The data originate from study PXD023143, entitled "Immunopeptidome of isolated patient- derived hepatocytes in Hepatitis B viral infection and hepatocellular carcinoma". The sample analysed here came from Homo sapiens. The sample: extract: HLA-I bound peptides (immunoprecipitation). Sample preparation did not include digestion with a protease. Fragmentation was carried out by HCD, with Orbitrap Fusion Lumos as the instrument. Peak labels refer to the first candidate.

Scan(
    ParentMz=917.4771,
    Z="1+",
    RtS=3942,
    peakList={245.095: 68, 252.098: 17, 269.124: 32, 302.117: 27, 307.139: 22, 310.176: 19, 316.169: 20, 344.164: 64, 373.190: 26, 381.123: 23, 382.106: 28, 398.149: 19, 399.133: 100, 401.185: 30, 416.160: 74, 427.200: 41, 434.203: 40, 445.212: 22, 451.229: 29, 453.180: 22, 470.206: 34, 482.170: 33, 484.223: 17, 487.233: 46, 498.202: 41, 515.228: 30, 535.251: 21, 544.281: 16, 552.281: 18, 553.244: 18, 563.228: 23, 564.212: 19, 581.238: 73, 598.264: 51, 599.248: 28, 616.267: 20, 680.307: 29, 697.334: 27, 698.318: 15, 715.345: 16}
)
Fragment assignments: b(3)+ at 269.124 | b(4)+ at 416.160 | b(5)+ at 515.228 | b(7)+ at 715.345 | b(4)-H2O+ at 398.149 | b(4)-NH3+ at 399.133 | b(5)-CH4SO+ at 451.229 | b(5)-NH3+ at 498.202 | b(6)-CH4SO+ at 552.281 | b(6)-H2O+ at 598.264 | b(6)-NH3+ at 599.248 | b(7)-H2O+ at 697.334 | b(7)-NH3+ at 698.318 | a(5)+ at 487.233 | int GPM[+15.9949] at 302.117 | int PM[+15.9949]V at 344.164 | int GPM[+15.9949]V at 401.185 | int PM[+15.9949]VT at 445.212 | int PM[+15.9949]VTV at 544.281
Suggested sequence: NGPM[+15.9949]VTVAL
How sure: high, 99%
PTMs: oxidation on M4
Chemical formula: C39H68N10O13S
Error: +1.1 ppm
Bond coverage: 4 of 8
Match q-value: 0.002
From protein: Thromboxane-A synthase (TBXAS1, P24557)
Species: Homo sapiens